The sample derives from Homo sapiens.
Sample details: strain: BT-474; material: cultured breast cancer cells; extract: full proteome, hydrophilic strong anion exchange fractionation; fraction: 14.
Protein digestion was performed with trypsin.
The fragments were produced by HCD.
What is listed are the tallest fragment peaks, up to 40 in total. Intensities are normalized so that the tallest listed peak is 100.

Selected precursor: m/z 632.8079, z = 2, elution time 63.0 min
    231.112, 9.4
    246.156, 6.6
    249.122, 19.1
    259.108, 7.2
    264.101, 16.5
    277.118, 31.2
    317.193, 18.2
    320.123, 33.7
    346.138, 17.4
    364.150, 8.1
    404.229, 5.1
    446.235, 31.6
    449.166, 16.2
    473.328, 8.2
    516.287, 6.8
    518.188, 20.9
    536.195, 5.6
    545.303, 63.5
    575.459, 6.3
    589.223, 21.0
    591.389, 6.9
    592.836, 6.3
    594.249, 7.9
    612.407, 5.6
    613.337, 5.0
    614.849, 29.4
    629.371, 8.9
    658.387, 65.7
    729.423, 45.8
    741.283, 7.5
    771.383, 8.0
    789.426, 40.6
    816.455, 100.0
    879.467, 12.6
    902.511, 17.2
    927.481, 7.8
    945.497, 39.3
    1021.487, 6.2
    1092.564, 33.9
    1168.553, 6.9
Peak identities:
- y2, 246.156
- int(FE-CO), 249.122
- int(FE-H2O), 259.108
- int(FE), 277.118
- y3, 317.193
- b2, 320.123
- int(FES-H2O), 346.138
- int(FES), 364.150
- y4, 446.235
- b3, 449.166
- b4-H2O, 518.188
- b4, 536.195
- y5, 545.303
- b5-H2O, 589.223
- y6, 658.387
- y7, 729.423
- y8, 816.455
- y9-H2O, 927.481
- y9, 945.497
- y10, 1092.564
Candidate: [Carbamyl]-EFESAIVEAAR
ID confidence: 0.99
Alternatives: none close
Elemental formula: C54H85N15O20 | Theoretical neutral mass: 1263.6095 Da | Precursor error: -6.5 ppm | Share of listed intensity explained: 73% | Bond coverage: 9 of 10 | Organism: Homo sapiens | Measured neutral mass: 1263.601 Da | Order taken from the database: A10-R11